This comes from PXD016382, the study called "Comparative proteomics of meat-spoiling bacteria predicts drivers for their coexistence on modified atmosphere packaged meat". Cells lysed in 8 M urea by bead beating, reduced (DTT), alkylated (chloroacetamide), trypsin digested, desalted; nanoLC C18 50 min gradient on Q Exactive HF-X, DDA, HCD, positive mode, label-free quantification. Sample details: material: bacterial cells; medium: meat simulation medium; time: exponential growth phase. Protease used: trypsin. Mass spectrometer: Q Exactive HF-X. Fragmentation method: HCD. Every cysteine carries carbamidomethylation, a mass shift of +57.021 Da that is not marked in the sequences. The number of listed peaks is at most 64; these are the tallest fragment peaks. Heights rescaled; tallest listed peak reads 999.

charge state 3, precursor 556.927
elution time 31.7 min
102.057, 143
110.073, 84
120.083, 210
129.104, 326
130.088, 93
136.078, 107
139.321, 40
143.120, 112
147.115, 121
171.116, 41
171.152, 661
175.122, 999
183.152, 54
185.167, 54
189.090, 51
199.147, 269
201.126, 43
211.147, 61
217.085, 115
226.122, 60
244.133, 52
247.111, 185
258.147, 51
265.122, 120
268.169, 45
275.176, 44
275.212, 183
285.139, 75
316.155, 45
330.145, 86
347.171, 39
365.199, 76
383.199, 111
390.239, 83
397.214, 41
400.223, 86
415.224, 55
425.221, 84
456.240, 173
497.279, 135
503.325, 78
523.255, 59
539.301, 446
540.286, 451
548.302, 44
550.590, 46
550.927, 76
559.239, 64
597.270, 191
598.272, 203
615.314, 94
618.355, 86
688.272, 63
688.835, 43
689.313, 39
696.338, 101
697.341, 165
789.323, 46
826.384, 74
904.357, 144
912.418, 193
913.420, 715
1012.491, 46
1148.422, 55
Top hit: EYFHETDEDIN(deam)KK - 90%
PTMs: deamidation on N11 | Elemental formula: C73H105N17O28 | Theoretical neutral mass: 1667.7315 Da | Bond coverage: 6 of 12 | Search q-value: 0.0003 | Precursor neutral mass: 1667.759 Da
Matched peaks: 102.06 a1, 110.07 imm. H, 120.08 imm. F, 129.10 y1-H2O, 130.09 y1-NH3, 136.08 imm. Y, 147.12 y1, 265.12 a2, 275.21 y2, 365.20 y6-H2O 2+, 390.24 y3, 503.33 y4, 550.93 parent-H2O 3+, 559.24 b4-H2O, 618.36 y5, 688.84 y11 2+, 789.32 b6-H2O, 904.36 b7-H2O, 1148.42 b9-H2O